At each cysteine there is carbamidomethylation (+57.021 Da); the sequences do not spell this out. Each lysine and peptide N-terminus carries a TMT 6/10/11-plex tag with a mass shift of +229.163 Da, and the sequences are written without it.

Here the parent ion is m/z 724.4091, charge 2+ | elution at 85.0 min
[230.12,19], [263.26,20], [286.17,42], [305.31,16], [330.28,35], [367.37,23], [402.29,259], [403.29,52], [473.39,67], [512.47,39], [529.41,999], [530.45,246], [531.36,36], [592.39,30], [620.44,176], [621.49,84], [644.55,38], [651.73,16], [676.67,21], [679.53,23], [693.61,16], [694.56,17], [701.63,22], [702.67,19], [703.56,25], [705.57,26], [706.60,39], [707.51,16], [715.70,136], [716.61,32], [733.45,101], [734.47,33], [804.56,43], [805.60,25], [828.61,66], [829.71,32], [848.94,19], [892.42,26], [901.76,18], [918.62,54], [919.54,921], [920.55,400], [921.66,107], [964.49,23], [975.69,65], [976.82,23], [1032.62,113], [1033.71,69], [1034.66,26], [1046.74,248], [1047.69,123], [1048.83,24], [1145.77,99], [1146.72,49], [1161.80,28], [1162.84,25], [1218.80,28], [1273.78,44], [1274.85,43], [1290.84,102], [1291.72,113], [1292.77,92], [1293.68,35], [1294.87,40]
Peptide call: GDAFIADLIQR
ID confidence: secure, 99%
Next best: nothing close
Theoretical neutral mass: 1446.8034 Da
Error: +0.2 ppm
Intensity explained: 81%
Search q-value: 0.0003
Organism: Synechococcus elongatus
Neutral mass: 1446.804 Da
Residues the ladder does not order: none
Annotation:
[230.12,19] ?, [263.26,20] ?, [286.17,42] y2-NH3, [305.31,16] ?, [330.28,35] ?, [367.37,23] ?, [402.29,259] b2, [403.29,52] b2 M+1, [473.39,67] b3, [512.47,39] y4-NH3, [529.41,999] y4, [530.45,246] y4 M+1, [531.36,36] ?, [592.39,30] a4, [620.44,176] b4, [621.49,84] b4 M+1, [644.55,38] y5, [651.73,16] ?, [676.67,21] ?, [679.53,23] ?, [693.61,16] ?, [694.56,17] ?, [701.63,22] ?, [702.67,19] ?, [703.56,25] ?, [705.57,26] a5, [706.60,39] ?, [707.51,16] ?, [715.70,136] parent-H2O++, [716.61,32] ?, [733.45,101] b5, [734.47,33] b5 M+1, [804.56,43] b6, [805.60,25] b6 M+1, [828.61,66] y7, [829.71,32] y7 M+1, [848.94,19] ?, [892.42,26] ?, [901.76,18] ?, [918.62,54] ?, [919.54,921] b7, [920.55,400] b7 M+1, [921.66,107] ?, [964.49,23] ?, [975.69,65] y8, [976.82,23] y8 M+1, [1032.62,113] b8, [1033.71,69] b8 M+1, [1034.66,26] ?, [1046.74,248] y9, [1047.69,123] y9 M+1, [1048.83,24] ?, [1145.77,99] b9, [1146.72,49] b9 M+1, [1161.80,28] y10, [1162.84,25] y10 M+1, [1218.80,28] ?, [1273.78,44] b10, [1274.85,43] b10 M+1, [1290.84,102] ?, [1291.72,113] ?, [1292.77,92] ?, [1293.68,35] ?, [1294.87,40] ?

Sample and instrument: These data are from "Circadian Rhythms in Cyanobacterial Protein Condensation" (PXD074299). The sample analysed here came from Synechococcus elongatus PCC 7942 = FACHB-805. The study asks how the circadian clock controls glycogen metabolism in the cyanobacterium Synechococcus elongatus PCC 7942, focusing on rhythmic condensation of glycogen synthase GlgA. Cells collected at dawn and dusk were separated into insoluble pellet and soluble supernatant fractions, and their proteomes were compared by TMT-labelled quantitative proteomics. Conditions of this sample: strain: PCC 7942; time: dawn; extract: insoluble pellet fraction. Cleaved with trypsin. Fragmentation: CID; instrument: Orbitrap Fusion Lumos. MS2 resolution: low (0.5 m/z tolerance).